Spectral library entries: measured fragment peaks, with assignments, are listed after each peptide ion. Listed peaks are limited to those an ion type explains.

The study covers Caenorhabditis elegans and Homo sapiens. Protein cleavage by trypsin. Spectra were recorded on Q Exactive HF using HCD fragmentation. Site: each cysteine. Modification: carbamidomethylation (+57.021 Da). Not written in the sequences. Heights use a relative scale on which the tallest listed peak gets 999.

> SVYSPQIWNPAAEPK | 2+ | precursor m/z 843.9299
129.102 [416] y1-18
130.086 [81] y1-17
136.076 [999] imm Y
147.113 [158] y1
159.113 [474] a2
169.097 [185] b2-18
185.092 [75] int(SP)
187.108 [429] b2
198.125 [90] int(PQ-28)
214.155 [73] int(QI-28)
223.107 [134] int(YS-28)
226.119 [611] int(PQ)
226.155 [79] y2-18
240.134 [110] int(PAA)
242.150 [61] int(QI)
244.165 [479] y2
251.103 [256] int(YS)
313.151 [97] int(SPQ)
332.160 [64] b3-18
339.203 [218] int(PQI)
348.155 [363] int(YSP)
350.173 [239] b3
355.198 [129] y3-18
369.177 [220] int(PAAE)
437.201 [105] b4
612.337 [469] y6
617.320 [123] y11-17^2
625.832 [297] y11^2
639.324 [98] int(PQIWN)
726.381 [228] y7
912.459 [428] y8
1025.548 [250] y9
1153.591 [78] y10
1250.655 [423] y11
1337.672 [94] y12
Match probability: 0.99

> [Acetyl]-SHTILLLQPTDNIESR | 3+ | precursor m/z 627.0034
175.119 [293] y1
197.129 [70] int(TI-18)
199.181 [158] int(IL-28)
215.139 [75] int(TI)
227.176 [86] int(IL)
242.151 [110] int(LQ)
262.151 [237] y2
267.113 [126] b2
350.146 [208] b3-18
368.156 [378] b3
391.195 [100] y3
463.231 [366] b4-18
466.227 [184] y8^2
481.241 [538] b4
504.282 [85] y4
521.252 [133] y9-18^2
576.316 [112] b5-18
594.326 [999] b5
618.318 [282] y5
707.411 [395] b6
733.350 [170] y6
834.393 [207] y7
913.437 [112] y8-18
931.450 [931] y8
1042.482 [96] y9-17
Match probability: 0.99